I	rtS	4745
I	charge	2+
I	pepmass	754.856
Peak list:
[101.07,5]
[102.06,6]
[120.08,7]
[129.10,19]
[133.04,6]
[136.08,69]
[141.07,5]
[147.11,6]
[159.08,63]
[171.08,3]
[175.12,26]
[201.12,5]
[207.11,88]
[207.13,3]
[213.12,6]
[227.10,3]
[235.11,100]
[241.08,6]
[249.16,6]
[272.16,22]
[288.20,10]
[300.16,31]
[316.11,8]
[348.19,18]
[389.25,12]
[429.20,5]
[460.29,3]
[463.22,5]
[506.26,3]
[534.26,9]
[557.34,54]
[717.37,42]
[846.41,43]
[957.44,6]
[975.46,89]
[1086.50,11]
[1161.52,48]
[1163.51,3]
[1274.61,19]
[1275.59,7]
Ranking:
1) AYLE(+57.02)EEC(+57.02)PATLR: fairly confident, 90%
Calculated mass: 1507.6977 Da
Intensity explained: 82%
Backbone bonds with an ion: 10 of 11
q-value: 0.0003
Protein: Zinc-alpha-2-glycoprotein (AZGP1, P25311)
Position in protein: 180-191
Stretches of unproven order: A1-Y2
Fragment matches:
102.06,imm. E
133.04,imm. C(cam)
136.08,imm. Y
175.12,y1
207.11,a2
235.11,b2
272.16,internal-LE(+57.02)-CO
288.20,y2
300.16,internal-LE(+57.02)
316.11,internal-E(+57.02)E
348.19,b3
389.25,y3
429.20,internal-LE(+57.02)E
460.29,y4
463.22,internal-YLE(+57.02)
506.26,a4
534.26,b4
557.34,y5
717.37,y6
846.41,y7
957.44,y8-H2O
975.46,y8
1161.52,y9
1274.61,y10

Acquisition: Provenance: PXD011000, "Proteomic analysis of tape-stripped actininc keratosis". Source organism: Homo sapiens. Sample details: material: skin stratum corneum (tape strip); clinical group: actinic keratosis lesion. Protease: trypsin. The instrument in this experiment was Q Exactive; ions were fragmented by HCD.